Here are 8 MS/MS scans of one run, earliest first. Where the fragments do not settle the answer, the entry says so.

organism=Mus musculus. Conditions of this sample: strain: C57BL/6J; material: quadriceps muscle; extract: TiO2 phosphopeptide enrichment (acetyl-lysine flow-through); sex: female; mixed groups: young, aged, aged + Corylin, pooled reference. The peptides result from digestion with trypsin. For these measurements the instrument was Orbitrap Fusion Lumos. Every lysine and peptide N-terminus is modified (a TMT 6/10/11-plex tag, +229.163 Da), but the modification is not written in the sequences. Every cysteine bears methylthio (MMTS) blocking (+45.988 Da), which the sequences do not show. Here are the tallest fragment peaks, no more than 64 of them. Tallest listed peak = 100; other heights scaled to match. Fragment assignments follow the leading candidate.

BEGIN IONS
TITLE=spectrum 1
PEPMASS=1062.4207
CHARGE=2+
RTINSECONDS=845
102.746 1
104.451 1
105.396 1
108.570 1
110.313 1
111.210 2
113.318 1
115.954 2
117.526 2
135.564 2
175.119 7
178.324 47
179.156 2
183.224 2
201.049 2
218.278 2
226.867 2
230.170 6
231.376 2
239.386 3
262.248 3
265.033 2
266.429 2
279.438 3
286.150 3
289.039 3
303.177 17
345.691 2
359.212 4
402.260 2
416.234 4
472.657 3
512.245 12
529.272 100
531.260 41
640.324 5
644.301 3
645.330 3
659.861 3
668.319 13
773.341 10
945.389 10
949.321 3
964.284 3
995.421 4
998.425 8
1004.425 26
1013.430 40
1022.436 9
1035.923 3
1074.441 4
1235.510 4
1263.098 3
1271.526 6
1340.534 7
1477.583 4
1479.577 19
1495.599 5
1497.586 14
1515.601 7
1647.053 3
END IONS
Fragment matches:
- y_1, 175.119
- tag ion, 230.170
- y_2-NH3, 286.150
- y_2, 303.177
- b_1, 359.212
- b_2, 416.234
- y_4-NH3, 512.245
- y_4, 529.272
- b_3, 531.260
- a_4, 640.324
- y_5, 644.301
- b_4, 668.319
- y_6, 773.341
- y_8, 945.389
- p-H3PO4^2+, 1013.430
- y_9, 1074.441
- y_13-H3PO4, 1495.599
- b_12-H3PO4, 1497.586
Proposed sequence: EGDHSS(ph)QEGDEDPEQR
Estimated probability: 80%
Alternatives: EGDHS(ph)SQEGDEDPEQR, 15%
Source protein: Histidine-rich calcium-binding protein (Hrc, Q9WVE4)

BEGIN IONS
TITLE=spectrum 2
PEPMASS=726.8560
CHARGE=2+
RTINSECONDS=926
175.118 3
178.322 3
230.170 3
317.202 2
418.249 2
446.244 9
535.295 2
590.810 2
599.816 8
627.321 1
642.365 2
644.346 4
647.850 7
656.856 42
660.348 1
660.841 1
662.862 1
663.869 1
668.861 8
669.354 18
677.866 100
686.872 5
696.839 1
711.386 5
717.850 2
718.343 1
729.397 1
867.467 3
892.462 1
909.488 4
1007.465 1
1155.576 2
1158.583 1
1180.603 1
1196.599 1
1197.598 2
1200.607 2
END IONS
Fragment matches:
- y_1, 175.118
- tag ion, 230.170
- b_1, 317.202
- a_2, 418.249
- b_2, 446.244
- b_9-H3PO4^2+, 590.810
- y_5-NH3, 627.321
- b_4, 642.365
- y_5, 644.346
- p-H3PO4^2+, 677.866
- b_5-H3PO4, 711.386
- p-H2O^2+, 717.850
- p-NH3^2+, 718.343
- y_8-H3PO4, 909.488
- y_8, 1007.465
- b_9-H3PO4, 1180.603
Proposed sequence: SEPVS(ph)PSRER
Estimated probability: 98%
Calculated monoisotopic mass: 1451.6973 Da | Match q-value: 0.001 | Source protein: Myocyte-specific enhancer factor 2D (Mef2d, Q63943) | Stretches of unproven order: P3-V4, P6-E9

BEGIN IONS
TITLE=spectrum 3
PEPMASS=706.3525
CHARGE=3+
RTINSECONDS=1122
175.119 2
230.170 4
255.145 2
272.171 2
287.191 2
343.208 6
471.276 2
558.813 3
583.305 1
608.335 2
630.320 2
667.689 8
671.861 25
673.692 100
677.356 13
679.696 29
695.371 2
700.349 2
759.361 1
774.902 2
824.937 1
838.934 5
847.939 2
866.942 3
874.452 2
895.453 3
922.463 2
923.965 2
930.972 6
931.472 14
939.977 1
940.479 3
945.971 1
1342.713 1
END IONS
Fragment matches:
- y_1, 175.119
- tag ion, 230.170
- y_2-NH3, 255.145
- y_2, 272.171
- b_1, 287.191
- y_3, 343.208
- b_3, 471.276
- y_8^2+, 558.813
- b_4, 608.335
- y_6, 630.320
- y_10^2+, 671.861
- p-H3PO4^3+, 673.692
- b_5-H3PO4, 677.356
- p-H2O^3+, 700.349
- y_7, 759.361
- y_12-H3PO4^2+, 774.902
- b_12-H3PO4^2+, 838.934
- y_14-H3PO4^2+, 866.942
- b_13-H3PO4^2+, 874.452
- y_10, 1342.713
Proposed sequence: GPSHS(ph)PEKESAEAPR
Estimated probability: 99%
Calculated monoisotopic mass: 2116.0356 Da | Source protein: Cardiac-enriched FHL2-interacting protein (CEFIP, D3Z1D3) | Stretches of unproven order: P2-S3, P6-E7, S10-E12

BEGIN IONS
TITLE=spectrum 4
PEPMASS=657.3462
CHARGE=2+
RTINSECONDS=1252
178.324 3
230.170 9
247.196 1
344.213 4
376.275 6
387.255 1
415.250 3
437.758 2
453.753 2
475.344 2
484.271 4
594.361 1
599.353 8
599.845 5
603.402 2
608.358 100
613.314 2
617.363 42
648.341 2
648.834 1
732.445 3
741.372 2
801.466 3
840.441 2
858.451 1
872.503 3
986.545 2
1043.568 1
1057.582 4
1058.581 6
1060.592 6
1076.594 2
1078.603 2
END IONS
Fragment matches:
- tag ion, 230.170
- b_1, 344.213
- y_1, 376.275
- a_2, 387.255
- b_2, 415.250
- y_2, 475.344
- b_3-H3PO4, 484.271
- y_3, 603.402
- p-H3PO4^2+, 608.358
- b_4-H3PO4, 613.314
- p-H2O^2+, 648.341
- p-NH3^2+, 648.834
- y_4, 732.445
- b_5-H3PO4, 741.372
- y_5-H3PO4, 801.466
- b_6-H3PO4, 840.441
- y_6-H3PO4, 872.503
Proposed sequence: NAS(ph)EQVK
Estimated probability: 99%
Calculated monoisotopic mass: 1312.6794 Da | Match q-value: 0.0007 | Source protein: Ketohexokinase (Khk, P97328) | Stretches of unproven order: none

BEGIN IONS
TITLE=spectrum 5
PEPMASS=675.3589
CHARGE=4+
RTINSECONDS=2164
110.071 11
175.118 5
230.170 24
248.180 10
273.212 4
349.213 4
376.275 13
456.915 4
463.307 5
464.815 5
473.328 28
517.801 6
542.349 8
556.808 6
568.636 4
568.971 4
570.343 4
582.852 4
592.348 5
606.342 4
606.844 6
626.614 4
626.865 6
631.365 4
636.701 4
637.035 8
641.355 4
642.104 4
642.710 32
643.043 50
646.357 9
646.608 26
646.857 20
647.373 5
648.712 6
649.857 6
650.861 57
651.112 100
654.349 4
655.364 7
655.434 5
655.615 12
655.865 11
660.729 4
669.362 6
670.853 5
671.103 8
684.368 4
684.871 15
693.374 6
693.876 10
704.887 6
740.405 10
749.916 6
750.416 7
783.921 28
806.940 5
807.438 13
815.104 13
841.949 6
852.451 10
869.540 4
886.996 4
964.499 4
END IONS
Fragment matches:
- imm. H, 110.071
- tag ion, 230.170
- b_4-H3PO4^2+, 349.213
- y_1, 376.275
- y_2, 463.307
- b_7-H3PO4^2+, 517.801
- y_11^3+, 568.636
- y_11^3+ 13C, 568.971
- y_6^2+, 582.852
- y_3, 592.348
- y_7^2+, 647.373
- p-H3PO4^4+, 650.861
- p-H3PO4^4+ 13C, 651.112
- b_10-H3PO4^2+, 654.349
- p-H2O^4+, 670.853
- p-NH3^4+, 671.103
- y_8^2+, 704.887
- y_9^2+, 740.405
- y_10^2+, 783.921
- y_11^2+, 852.451
Proposed sequence: RLS(ph)ESLHSADENKTESK
Estimated probability: 65%
Alternatives: RLSES(ph)LHSADENKTESK, 20%
Source protein: Biorientation of chromosomes in cell division protein 1-like 1 (Bod1l, E9Q6J5)

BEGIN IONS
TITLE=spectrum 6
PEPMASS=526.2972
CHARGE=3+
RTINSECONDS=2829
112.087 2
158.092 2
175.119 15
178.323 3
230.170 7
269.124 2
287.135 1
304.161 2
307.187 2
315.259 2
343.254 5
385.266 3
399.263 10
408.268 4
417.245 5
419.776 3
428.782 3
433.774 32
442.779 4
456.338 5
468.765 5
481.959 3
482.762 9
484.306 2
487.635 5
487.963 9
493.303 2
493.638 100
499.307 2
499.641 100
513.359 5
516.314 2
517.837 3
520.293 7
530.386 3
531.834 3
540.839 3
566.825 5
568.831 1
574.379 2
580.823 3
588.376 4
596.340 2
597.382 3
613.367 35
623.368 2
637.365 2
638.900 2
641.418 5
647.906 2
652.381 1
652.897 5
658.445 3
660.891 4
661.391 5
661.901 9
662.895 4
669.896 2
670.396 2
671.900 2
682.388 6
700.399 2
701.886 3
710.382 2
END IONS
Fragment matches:
- imm. R-NH3, 112.087
- y_1-NH3, 158.092
- y_1, 175.119
- tag ion, 230.170
- y_2-NH3, 287.135
- y_2, 304.161
- y_5^2+, 307.187
- a_1, 315.259
- b_1, 343.254
- b_5^2+, 399.263
- y_3, 417.245
- b_6-H3PO4^2+, 433.774
- b_2, 456.338
- b_6^2+, 482.762
- p-H3PO4^3+, 493.638
- b_3, 513.359
- y_4, 516.314
- p-H2O^3+, 520.293
- b_8-H3PO4^2+, 531.834
- y_10-H3PO4^2+, 568.831
- b_8^2+, 580.823
- b_9-H3PO4^2+, 588.376
- y_5-NH3, 596.340
- y_5, 613.367
- b_9^2+, 637.365
- b_4, 641.418
- b_10-H3PO4^2+, 652.897
- y_6-H3PO4, 682.388
- b_10^2+, 701.886
Proposed sequence: LLGQRS(ph)PVLER
Estimated probability: 99%
Calculated monoisotopic mass: 1575.8701 Da | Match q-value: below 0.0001 | Source protein: Synaptopodin (Synpo, Q8CC35) | Stretches of unproven order: none

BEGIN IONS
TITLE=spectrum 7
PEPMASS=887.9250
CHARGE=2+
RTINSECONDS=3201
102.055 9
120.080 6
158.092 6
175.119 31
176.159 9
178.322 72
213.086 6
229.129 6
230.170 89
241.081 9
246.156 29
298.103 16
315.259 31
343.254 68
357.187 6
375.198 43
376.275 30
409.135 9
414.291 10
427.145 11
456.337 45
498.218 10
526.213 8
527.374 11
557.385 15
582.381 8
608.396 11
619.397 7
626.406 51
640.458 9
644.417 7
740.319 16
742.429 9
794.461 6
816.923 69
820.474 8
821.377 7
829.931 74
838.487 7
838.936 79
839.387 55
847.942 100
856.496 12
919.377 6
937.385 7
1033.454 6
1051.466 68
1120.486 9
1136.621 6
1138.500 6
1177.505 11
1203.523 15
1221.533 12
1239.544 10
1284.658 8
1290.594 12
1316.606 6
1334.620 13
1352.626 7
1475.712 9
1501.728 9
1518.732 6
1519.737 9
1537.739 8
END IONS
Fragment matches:
- imm. E, 102.055
- y_1-NH3, 158.092
- y_1, 175.119
- int(PD), 213.086
- y_2-NH3, 229.129
- tag ion, 230.170
- y_2, 246.156
- a_1, 315.259
- b_1, 343.254
- y_3-H2O, 357.187
- y_3, 375.198
- b_2, 456.337
- b_3, 557.385
- b_4-H3PO4, 626.406
- y_6, 740.319
- y_7-H2O, 821.377
- b_6-H3PO4, 838.487
- p-H3PO4^2+, 838.936
- y_7, 839.387
- y_8-NH3, 937.385
- y_9-H2O, 1033.454
- y_9, 1051.466
- y_10-H3PO4, 1120.486
- y_11-H3PO4, 1221.533
- y_12-H3PO4, 1334.620
Proposed sequence: LLTS(ph)PDVSYDEAR
Estimated probability: 99%
Calculated monoisotopic mass: 1773.8389 Da | Source protein: Spectrin beta chain, erythrocytic (Sptb, P15508) | Stretches of unproven order: P5-D6, S8-D10

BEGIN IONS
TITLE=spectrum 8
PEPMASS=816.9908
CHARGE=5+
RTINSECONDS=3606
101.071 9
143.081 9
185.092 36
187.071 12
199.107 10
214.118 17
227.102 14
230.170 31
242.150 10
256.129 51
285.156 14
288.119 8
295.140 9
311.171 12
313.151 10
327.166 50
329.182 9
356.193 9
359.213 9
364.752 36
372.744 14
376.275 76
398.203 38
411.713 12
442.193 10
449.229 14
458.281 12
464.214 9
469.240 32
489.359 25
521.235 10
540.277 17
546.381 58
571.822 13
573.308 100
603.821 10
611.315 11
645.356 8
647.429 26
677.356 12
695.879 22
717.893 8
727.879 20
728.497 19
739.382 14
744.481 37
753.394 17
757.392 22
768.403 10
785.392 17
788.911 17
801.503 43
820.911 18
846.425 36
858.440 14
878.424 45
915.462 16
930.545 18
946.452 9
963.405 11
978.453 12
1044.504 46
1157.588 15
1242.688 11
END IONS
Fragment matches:
- imm. Q, 101.071
- int(PS), 185.092
- int(GE), 187.071
- int(PT), 199.107
- int(PE), 227.102
- tag ion, 230.170
- int(LQ), 242.150
- int(GPT), 256.129
- int(TGE), 288.119
- int(PSQ-H2O), 295.140
- int(PSQ), 313.151
- b_1, 359.213
- y_5^2+, 372.744
- y_1, 376.275
- int(PSQE), 442.193
- b_2, 458.281
- y_2, 489.359
- y_3, 546.381
- b_3, 573.308
- y_4, 647.429
- b_5-H2O, 739.382
- y_5, 744.481
- b_5, 757.392
- y_6, 801.503
- b_6, 858.440
- b_7, 915.462
- y_7, 930.545
- b_8, 1044.504
- b_9, 1157.588
- y_10, 1242.688
Proposed sequence: EVDPSTGELQS(ph)LQM(ox)PESEGPSSLDPSQEGPTGLK
Estimated probability: 50%
Alternatives: EVDPSTGELQSLQM(ox)PES(ph)EGPSSLDPSQEGPTGLK, 15%; EVDPSTGELQSLQM(ox)PESEGPS(ph)SLDPSQEGPTGLK, 15%; EVDPSTGELQSLQM(ox)PESEGPSS(ph)LDPSQEGPTGLK, 10%
Source protein: Sequestosome-1 (Sqstm1, Q64337)